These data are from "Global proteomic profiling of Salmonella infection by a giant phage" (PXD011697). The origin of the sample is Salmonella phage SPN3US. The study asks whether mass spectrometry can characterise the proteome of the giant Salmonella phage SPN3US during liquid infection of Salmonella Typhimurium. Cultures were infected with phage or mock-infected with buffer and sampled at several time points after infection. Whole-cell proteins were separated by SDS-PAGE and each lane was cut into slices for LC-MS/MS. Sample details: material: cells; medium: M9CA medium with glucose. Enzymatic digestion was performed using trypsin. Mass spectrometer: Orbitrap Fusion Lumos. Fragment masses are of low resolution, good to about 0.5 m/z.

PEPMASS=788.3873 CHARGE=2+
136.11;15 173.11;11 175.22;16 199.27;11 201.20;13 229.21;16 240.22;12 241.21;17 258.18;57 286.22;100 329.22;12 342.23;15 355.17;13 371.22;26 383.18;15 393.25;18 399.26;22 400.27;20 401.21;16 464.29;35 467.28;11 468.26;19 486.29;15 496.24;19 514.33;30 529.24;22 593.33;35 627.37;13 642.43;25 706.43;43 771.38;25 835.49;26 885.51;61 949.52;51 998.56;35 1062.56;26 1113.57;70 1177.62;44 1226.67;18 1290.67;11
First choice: N[+0.9840]GIIDLNELEAAM[+15.9949]R
Chance of being right: 98%
Calculated monoisotopic mass: 1574.7610 Da
Precursor mass error: -0.6 ppm
Cleavages seen: 11 of 13
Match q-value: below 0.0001
Measured neutral mass: 1574.760 Da
Order not shown by the fragments: N1-G2, A12-M13
Fragment assignments: 175.22 -> y1 +R; 393.25 -> y3 +AM[+15.9949]; 464.29 -> y4 +A; 593.33 -> y5 +E; 706.43 -> y6 +L; 835.49 -> y7 +E; 949.52 -> y8 +N; 1062.56 -> y9 +L; 1177.62 -> y10 +D; 1290.67 -> y11 +I; 173.11 -> b2 +N[+0.9840]G; 286.22 -> b3 +I; 399.26 -> b4 +I; 514.33 -> b5 +D; 627.37 -> b6 +L; 496.24 -> b5-H2O; 258.18 -> a3; 371.22 -> a4; 486.29 -> a5; 1226.67 -> a12